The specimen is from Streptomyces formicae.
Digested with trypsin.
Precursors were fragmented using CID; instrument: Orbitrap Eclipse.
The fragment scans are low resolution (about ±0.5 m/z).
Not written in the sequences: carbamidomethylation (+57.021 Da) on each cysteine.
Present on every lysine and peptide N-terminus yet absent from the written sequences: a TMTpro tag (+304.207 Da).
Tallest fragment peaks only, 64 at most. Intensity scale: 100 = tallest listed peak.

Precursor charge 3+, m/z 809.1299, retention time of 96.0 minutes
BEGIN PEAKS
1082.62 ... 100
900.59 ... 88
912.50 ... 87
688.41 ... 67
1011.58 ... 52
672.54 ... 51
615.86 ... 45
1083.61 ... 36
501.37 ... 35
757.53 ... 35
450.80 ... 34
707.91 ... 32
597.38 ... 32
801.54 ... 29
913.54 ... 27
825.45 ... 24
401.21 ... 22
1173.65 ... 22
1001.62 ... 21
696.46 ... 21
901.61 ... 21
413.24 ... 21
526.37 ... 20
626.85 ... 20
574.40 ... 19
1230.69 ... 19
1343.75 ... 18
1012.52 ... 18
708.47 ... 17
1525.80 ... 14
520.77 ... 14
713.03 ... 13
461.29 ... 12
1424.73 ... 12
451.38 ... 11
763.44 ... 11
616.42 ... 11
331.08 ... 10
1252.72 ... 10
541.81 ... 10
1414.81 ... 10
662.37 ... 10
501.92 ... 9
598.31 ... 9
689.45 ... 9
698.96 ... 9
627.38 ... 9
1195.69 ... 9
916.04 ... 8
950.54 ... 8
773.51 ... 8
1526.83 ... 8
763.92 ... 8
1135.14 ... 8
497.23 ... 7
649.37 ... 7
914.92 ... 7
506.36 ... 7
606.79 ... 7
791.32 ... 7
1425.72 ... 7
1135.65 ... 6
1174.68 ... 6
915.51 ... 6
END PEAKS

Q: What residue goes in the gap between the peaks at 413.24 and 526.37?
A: Observed difference: 113.13. Matching residue: leucine or isoleucine (L/I). Residue mass: 113.08.

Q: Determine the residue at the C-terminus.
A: R (arginine).

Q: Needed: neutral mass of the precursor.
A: Neutral mass = 3 × (m/z − 1.00728) = 2424.368 Da.

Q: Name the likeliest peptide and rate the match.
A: GVINLVTGDGIAVSEVALTHR
Confidence: 99%

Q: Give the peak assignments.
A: {"y3+": 413.24, "y4+": 526.37, "y5+": 597.38, "y6+": 696.46, "y7+": 825.45, "y8+": 912.50, "y9+": 1011.58, "y9++": 506.36, "y10+": 1082.62, "y10++": 541.81, "y11+": 1195.69, "y12+": 1252.72, "y12++": 626.85, "y14+": 1424.73, "y14++": 713.03, "y15+": 1525.80, "y15++": 763.44, "b2+": 461.29, "b3+": 574.40, "b4+": 688.41, "b5+": 801.54, "b6+": 900.59, "b7+": 1001.62, "b7++": 501.37, "b9+": 1173.65, "b10+": 1230.69, "b10++": 615.86, "b11+": 1343.75, "b11++": 672.54, "b12+": 1414.81, "b12++": 707.91, "b13++": 757.53, "b16++": 914.92, "b17++": 950.54, "b10-H2O++": 606.79, "b12-H2O++": 698.96, "a5+": 773.51, "b6++ or y13-H2O+++": 450.80, "b4+ isotope": 689.45, "b6+ isotope": 901.61, "y8+ isotope": 913.54, "y9+ isotope": 1012.52, "y10+ isotope": 1083.61, "b9+ isotope": 1174.68, "y14+ isotope": 1425.72, "y15+ isotope": 1526.83}

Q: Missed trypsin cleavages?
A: Missed cleavages: none.

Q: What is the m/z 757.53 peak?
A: What appears at m/z 757.53 is b13++, namely the first 13 residues (GVINLVTGDGIAV), charge 2+.

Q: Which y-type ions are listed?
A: y3, y4, y5, y6, y7, y8, y9, y10, y11, y12, y14 and y15.